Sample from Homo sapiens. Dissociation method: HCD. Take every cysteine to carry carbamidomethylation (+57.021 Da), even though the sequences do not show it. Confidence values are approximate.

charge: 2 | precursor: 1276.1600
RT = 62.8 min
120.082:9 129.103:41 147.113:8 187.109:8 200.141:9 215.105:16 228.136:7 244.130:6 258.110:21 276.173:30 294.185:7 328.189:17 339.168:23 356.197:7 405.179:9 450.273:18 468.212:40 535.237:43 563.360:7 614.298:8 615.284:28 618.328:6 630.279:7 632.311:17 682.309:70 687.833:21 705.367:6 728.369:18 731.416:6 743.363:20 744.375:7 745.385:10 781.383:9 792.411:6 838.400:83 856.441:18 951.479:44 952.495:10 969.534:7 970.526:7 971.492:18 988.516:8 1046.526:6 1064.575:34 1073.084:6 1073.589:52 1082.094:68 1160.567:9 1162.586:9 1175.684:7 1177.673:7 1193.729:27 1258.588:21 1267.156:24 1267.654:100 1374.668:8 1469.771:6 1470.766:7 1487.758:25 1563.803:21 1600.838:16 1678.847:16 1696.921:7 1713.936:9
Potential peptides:
1. QVQEFLKDGDDVIIIGVFKGESD (prob. 99%)
Mods: none
Molecular formula: C114H179N27O39
Theoretical neutral mass: 2550.2853 Da
Matched intensity: 73%
From protein: Protein disulfide-isomerase A4 (PDIA4, P13667)
Position in protein: 295-317
Residues whose order the peaks leave open: Q1-V2, E4-F5, G9-D10, D11-V12, G20-D23
Peaks accounted for: prec-NH3++ (1267.654), y8+ (838.400), y6+ (682.309), y9+ (951.479), y5+ (535.237), b4-NH3+ (468.212), y10+ (1064.575), FK internal (276.173), b5-NH3+ (615.284), b13+ (1487.758), prec-H2O++ (1267.156), b3-NH3+ (339.168), QE internal (258.110), b11-NH3+ (1258.588), y15+ (1563.803), b12++ (687.833), b6-NH3+ (728.369), b8-NH3+ (971.492), DVI internal (328.189), b5+ (632.311), b14+ (1600.838), y16+ (1678.847), DV internal (215.105), b6+ (745.385), b15+ (1713.936), QEF internal (405.179), y7+ (781.383), y21++ (1162.586), b10+ (1160.567), a2+ (200.141), immonium F (120.082), b8+ (988.516), b5-H2O+ (614.298), b12+ (1374.668), DV-CO internal (187.109), b2+ (228.136), y11+ (1177.673), b3+ (356.197), b15-NH3+ (1696.921), b13++ (744.375), KD internal (244.130), b19++ (1073.084), b14-NH3++ (792.411)